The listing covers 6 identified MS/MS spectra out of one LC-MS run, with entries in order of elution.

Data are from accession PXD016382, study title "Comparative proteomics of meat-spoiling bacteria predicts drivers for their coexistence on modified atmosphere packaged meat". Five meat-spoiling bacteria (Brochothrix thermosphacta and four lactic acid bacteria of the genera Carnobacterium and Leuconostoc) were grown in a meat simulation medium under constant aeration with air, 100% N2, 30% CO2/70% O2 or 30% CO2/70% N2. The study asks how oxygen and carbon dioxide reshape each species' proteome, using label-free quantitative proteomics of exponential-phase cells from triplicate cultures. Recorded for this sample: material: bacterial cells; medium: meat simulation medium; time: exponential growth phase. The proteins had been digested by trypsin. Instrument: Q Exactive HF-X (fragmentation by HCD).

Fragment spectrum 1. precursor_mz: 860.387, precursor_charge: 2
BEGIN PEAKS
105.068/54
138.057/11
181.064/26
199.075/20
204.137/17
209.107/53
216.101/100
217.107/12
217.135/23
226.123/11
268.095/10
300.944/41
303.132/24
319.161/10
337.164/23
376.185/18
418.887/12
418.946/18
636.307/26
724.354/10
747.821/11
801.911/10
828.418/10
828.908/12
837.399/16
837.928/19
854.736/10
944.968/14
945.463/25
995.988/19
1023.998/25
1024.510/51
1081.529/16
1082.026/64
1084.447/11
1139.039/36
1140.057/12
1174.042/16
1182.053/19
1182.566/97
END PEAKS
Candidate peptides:
- AHQQM(+15.99)AEASNPYGDGK | fairly high
Mods: oxidation on M5 | Elemental formula: C70H106N22O27S | Theoretical neutral mass: 1718.7318 Da | Bond coverage: 6 of 15 | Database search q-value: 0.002
What each peak is:
BEGIN PEAKS
105.068/54 <unassigned>
138.057/11 <unassigned>
181.064/26 <unassigned>
199.075/20 <unassigned>
204.137/17 <y2>
209.107/53 <b2>
216.101/100 <unassigned>
217.107/12 <unassigned>
217.135/23 <unassigned>
226.123/11 <unassigned>
268.095/10 <unassigned>
300.944/41 <unassigned>
303.132/24 <unassigned>
319.161/10 <y3>
337.164/23 <b3>
376.185/18 <y4>
418.887/12 <unassigned>
418.946/18 <unassigned>
636.307/26 <y6>
724.354/10 <unassigned>
747.821/11 <y14-NH3++>
801.911/10 <unassigned>
828.418/10 <unassigned>
828.908/12 <unassigned>
837.399/16 <unassigned>
837.928/19 <unassigned>
854.736/10 <unassigned>
944.968/14 <unassigned>
945.463/25 <unassigned>
995.988/19 <unassigned>
1023.998/25 <unassigned>
1024.510/51 <unassigned>
1081.529/16 <unassigned>
1082.026/64 <unassigned>
1084.447/11 <b10>
1139.039/36 <unassigned>
1140.057/12 <unassigned>
1174.042/16 <unassigned>
1182.053/19 <unassigned>
1182.566/97 <unassigned>
END PEAKS

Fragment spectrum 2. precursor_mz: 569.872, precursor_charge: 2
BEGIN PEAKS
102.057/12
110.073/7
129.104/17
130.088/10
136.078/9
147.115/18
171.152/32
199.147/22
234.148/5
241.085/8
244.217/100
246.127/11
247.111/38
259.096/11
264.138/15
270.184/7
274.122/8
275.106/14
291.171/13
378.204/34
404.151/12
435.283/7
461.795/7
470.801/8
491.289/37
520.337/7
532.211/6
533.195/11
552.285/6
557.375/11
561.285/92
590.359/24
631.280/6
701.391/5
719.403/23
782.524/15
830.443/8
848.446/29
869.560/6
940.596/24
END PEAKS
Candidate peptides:
- VVASPKPISIK | high
Mods: none | Elemental formula: C53H95N13O14 | Theoretical neutral mass: 1137.7121 Da | Bond coverage: 6 of 10 | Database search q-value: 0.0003 | Protein's organism: Carnobacterium divergens
What each peak is:
BEGIN PEAKS
102.057/12 <unassigned>
110.073/7 <unassigned>
129.104/17 <y1-H2O>
130.088/10 <y1-NH3>
136.078/9 <unassigned>
147.115/18 <y1>
171.152/32 <a2>
199.147/22 <b2>
234.148/5 <unassigned>
241.085/8 <unassigned>
244.217/100 <unassigned>
246.127/11 <unassigned>
247.111/38 <unassigned>
259.096/11 <unassigned>
264.138/15 <unassigned>
270.184/7 <b3>
274.122/8 <unassigned>
275.106/14 <unassigned>
291.171/13 <unassigned>
378.204/34 <unassigned>
404.151/12 <unassigned>
435.283/7 <y8++>
461.795/7 <y9-H2O++>
470.801/8 <y9++>
491.289/37 <unassigned>
520.337/7 <y10++>
532.211/6 <unassigned>
533.195/11 <unassigned>
552.285/6 <unassigned>
557.375/11 <y5>
561.285/92 <unassigned>
590.359/24 <unassigned>
631.280/6 <unassigned>
701.391/5 <unassigned>
719.403/23 <unassigned>
782.524/15 <y7>
830.443/8 <unassigned>
848.446/29 <unassigned>
869.560/6 <y8>
940.596/24 <y9>
END PEAKS
Apparently also in the isolation window: QYEEVLSGSK, 2+, precursor 570.29. Ions: y2 234.148, y3 291.171, y4 378.204, y5 491.289, y6 590.359, y7 719.403, y8 848.446

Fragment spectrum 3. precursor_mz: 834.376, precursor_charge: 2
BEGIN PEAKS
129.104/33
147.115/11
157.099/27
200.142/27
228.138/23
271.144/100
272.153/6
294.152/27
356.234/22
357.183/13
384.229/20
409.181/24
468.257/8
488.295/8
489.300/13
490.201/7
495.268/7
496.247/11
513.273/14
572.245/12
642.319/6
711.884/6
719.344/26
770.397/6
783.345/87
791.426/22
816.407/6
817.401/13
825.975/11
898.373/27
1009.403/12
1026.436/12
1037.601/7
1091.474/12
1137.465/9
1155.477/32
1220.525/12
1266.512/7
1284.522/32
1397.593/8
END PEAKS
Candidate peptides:
- GVNLEEQDPNYDM(+15.99)K | high
Mods: oxidation on M13 | Elemental formula: C69H106N18O28S | Theoretical neutral mass: 1666.7145 Da | Bond coverage: 11 of 13 | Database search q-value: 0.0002
What each peak is:
BEGIN PEAKS
129.104/33 <a2>
147.115/11 <y1>
157.099/27 <b2>
200.142/27 <int NL-CO>
228.138/23 <int NL>
271.144/100 <b3>
272.153/6 <unassigned>
294.152/27 <y2>
356.234/22 <a4>
357.183/13 <int NLE>
384.229/20 <b4>
409.181/24 <y3>
468.257/8 <unassigned>
488.295/8 <unassigned>
489.300/13 <unassigned>
490.201/7 <int DPNY>
495.268/7 <b5-H2O>
496.247/11 <b5-NH3>
513.273/14 <b5>
572.245/12 <y4>
642.319/6 <b6>
711.884/6 <unassigned>
719.344/26 <y6-CH4SO>
770.397/6 <unassigned>
783.345/87 <y6>
791.426/22 <unassigned>
816.407/6 <unassigned>
817.401/13 <unassigned>
825.975/11 <unassigned>
898.373/27 <y7>
1009.403/12 <y8-NH3>
1026.436/12 <y8>
1037.601/7 <unassigned>
1091.474/12 <y9-CH4SO>
1137.465/9 <y9-H2O>
1155.477/32 <y9>
1220.525/12 <y10-CH4SO>
1266.512/7 <y10-H2O>
1284.522/32 <y10>
1397.593/8 <unassigned>
END PEAKS

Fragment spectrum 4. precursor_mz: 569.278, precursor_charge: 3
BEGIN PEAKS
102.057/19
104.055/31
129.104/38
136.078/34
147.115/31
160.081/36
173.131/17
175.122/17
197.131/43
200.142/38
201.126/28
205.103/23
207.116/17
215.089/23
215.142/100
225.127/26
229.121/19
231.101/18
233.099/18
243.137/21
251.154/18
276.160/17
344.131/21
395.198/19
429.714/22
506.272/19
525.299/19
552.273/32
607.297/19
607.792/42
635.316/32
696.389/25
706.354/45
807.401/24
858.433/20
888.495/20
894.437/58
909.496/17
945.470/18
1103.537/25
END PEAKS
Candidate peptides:
- MTELQGTSGFEHNVR | fairly high
Mods: none | Elemental formula: C71H112N22O25S | Theoretical neutral mass: 1704.7890 Da | Bond coverage: 6 of 14 | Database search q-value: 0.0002 | Protein's organism: Carnobacterium divergens
What each peak is:
BEGIN PEAKS
102.057/19 <immonium E>
104.055/31 <immonium M>
129.104/38 <unassigned>
136.078/34 <unassigned>
147.115/31 <unassigned>
160.081/36 <unassigned>
173.131/17 <unassigned>
175.122/17 <y1>
197.131/43 <unassigned>
200.142/38 <unassigned>
201.126/28 <unassigned>
205.103/23 <a2>
207.116/17 <unassigned>
215.089/23 <b2-H2O>
215.142/100 <unassigned>
225.127/26 <unassigned>
229.121/19 <unassigned>
231.101/18 <unassigned>
233.099/18 <b2>
243.137/21 <unassigned>
251.154/18 <unassigned>
276.160/17 <unassigned>
344.131/21 <b3-H2O>
395.198/19 <unassigned>
429.714/22 <y7++>
506.272/19 <unassigned>
525.299/19 <y4>
552.273/32 <y10++>
607.297/19 <y11-H2O++>
607.792/42 <y11-NH3++>
635.316/32 <unassigned>
696.389/25 <unassigned>
706.354/45 <unassigned>
807.401/24 <unassigned>
858.433/20 <y7>
888.495/20 <unassigned>
894.437/58 <unassigned>
909.496/17 <unassigned>
945.470/18 <y8>
1103.537/25 <y10>
END PEAKS
Apparently also in the isolation window: ELSTAEMVEK, 2+, precursor 568.79. Ions: y1 147.115, b2 243.137, y2 276.160, y4 506.272, y5 635.316, y6 706.354, y7 807.401, y8 894.437

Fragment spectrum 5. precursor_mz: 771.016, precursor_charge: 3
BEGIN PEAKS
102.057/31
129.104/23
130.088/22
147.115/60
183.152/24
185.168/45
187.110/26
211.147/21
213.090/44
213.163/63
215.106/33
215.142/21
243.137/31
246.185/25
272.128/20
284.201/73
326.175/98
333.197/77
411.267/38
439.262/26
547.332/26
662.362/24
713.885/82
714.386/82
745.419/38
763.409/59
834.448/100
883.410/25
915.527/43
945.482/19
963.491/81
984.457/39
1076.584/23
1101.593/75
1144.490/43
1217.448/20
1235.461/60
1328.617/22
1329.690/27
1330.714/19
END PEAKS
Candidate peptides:
- VDGMFHC(+57.02)GDSELEATDTIWK | high
Mods: carbamidomethylation on C7 | Elemental formula: C99H147N25O35S2 | Theoretical neutral mass: 2309.9933 Da | Bond coverage: 10 of 19 | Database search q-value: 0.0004 | Protein's organism: Carnobacterium divergens
What each peak is:
BEGIN PEAKS
102.057/31 <immonium E>
129.104/23 <y1-H2O>
130.088/22 <y1-NH3>
147.115/60 <y1>
183.152/24 <unassigned>
185.168/45 <unassigned>
187.110/26 <a2>
211.147/21 <unassigned>
213.090/44 <unassigned>
213.163/63 <unassigned>
215.106/33 <b2>
215.142/21 <unassigned>
243.137/31 <unassigned>
246.185/25 <unassigned>
272.128/20 <b3>
284.201/73 <unassigned>
326.175/98 <unassigned>
333.197/77 <y2>
411.267/38 <unassigned>
439.262/26 <unassigned>
547.332/26 <y4>
662.362/24 <y5>
713.885/82 <unassigned>
714.386/82 <unassigned>
745.419/38 <unassigned>
763.409/59 <y6>
834.448/100 <y7>
883.410/25 <unassigned>
915.527/43 <unassigned>
945.482/19 <y8-H2O>
963.491/81 <y8>
984.457/39 <unassigned>
1076.584/23 <y9>
1101.593/75 <unassigned>
1144.490/43 <unassigned>
1217.448/20 <b11-H2O>
1235.461/60 <b11>
1328.617/22 <unassigned>
1329.690/27 <unassigned>
1330.714/19 <unassigned>
END PEAKS
Apparently also in the isolation window: LPDIGEGIAEGEIVK, 2+, precursor 770.43. Ions: b2 211.147, y2 246.185, b3 326.175, b4 439.262, y7 745.419, y9 915.527, y11 1101.593

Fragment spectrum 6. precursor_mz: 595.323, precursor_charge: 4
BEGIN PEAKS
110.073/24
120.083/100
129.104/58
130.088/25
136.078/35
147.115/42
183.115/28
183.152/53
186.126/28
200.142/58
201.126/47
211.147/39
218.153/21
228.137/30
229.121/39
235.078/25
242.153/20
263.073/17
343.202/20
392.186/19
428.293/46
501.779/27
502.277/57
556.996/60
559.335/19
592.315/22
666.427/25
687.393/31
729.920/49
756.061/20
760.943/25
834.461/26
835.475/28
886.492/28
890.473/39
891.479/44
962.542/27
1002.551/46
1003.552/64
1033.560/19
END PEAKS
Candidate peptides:
- IDYIVHQMALAGLEQHMPLAK | fairly high
Mods: none | Elemental formula: C107H172N28O29S2 | Theoretical neutral mass: 2377.2286 Da | Bond coverage: 7 of 20 | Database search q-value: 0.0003 | Protein's organism: Carnobacterium divergens
What each peak is:
BEGIN PEAKS
110.073/24 <immonium H>
120.083/100 <unassigned>
129.104/58 <y1-H2O>
130.088/25 <y1-NH3>
136.078/35 <immonium Y>
147.115/42 <y1>
183.115/28 <unassigned>
183.152/53 <unassigned>
186.126/28 <unassigned>
200.142/58 <y2-H2O>
201.126/47 <a2>
211.147/39 <unassigned>
218.153/21 <y2>
228.137/30 <unassigned>
229.121/39 <b2>
235.078/25 <unassigned>
242.153/20 <int LAG>
263.073/17 <unassigned>
343.202/20 <unassigned>
392.186/19 <b3>
428.293/46 <y4>
501.779/27 <unassigned>
502.277/57 <unassigned>
556.996/60 <unassigned>
559.335/19 <y5>
592.315/22 <y16+++>
666.427/25 <unassigned>
687.393/31 <unassigned>
729.920/49 <unassigned>
756.061/20 <unassigned>
760.943/25 <unassigned>
834.461/26 <unassigned>
835.475/28 <unassigned>
886.492/28 <unassigned>
890.473/39 <unassigned>
891.479/44 <unassigned>
962.542/27 <unassigned>
1002.551/46 <unassigned>
1003.552/64 <unassigned>
1033.560/19 <unassigned>
END PEAKS
Apparently also in the isolation window: IPITIQLPAFSERPAK, 3+, precursor 594.36. Ions: b2 211.147, b6 666.427, y6 687.393, y7 834.461, y9 1002.551